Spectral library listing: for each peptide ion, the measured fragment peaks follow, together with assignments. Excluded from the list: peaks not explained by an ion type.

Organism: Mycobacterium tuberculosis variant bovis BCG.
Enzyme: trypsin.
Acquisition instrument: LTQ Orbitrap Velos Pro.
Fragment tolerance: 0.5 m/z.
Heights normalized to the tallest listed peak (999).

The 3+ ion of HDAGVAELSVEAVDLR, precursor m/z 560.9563
175.1	31	y1
288.2	168	y2
397.4	136	b8++
401.3	73	y7++
403.3	363	y3
404.3	48	y3 isotope
431.8	267	b9-H2O++
440.9	207	b9++
445.0	41	y8++
480.3	63	b5
481.4	999	b10-H2O++
490.5	120	b10++
501.4	46	y9++
502.3	521	y4
503.4	134	y4 isotope
545.9	211	b11-H2O++
551.3	79	b6
573.4	377	y5
574.4	81	y5 isotope
581.5	99	b12-H2O++
590.4	522	b12++
631.0	86	b13-H2O++
640.0	411	b13++
680.3	217	b7
681.4	61	b7 isotope
688.6	81	b14-H2O++
697.6	155	b14++
702.4	781	y6
703.4	248	y6 isotope
754.2	149	b15++
793.5	133	b8
794.5	31	b8 isotope
801.5	122	y7
802.6	41	y7 isotope
862.5	161	b9-H2O
863.6	46	b9-H2O isotope
880.4	80	b9
881.5	33	b9 isotope
888.6	145	y8
889.6	39	y8 isotope
979.6	29	b10
Reliability: 99%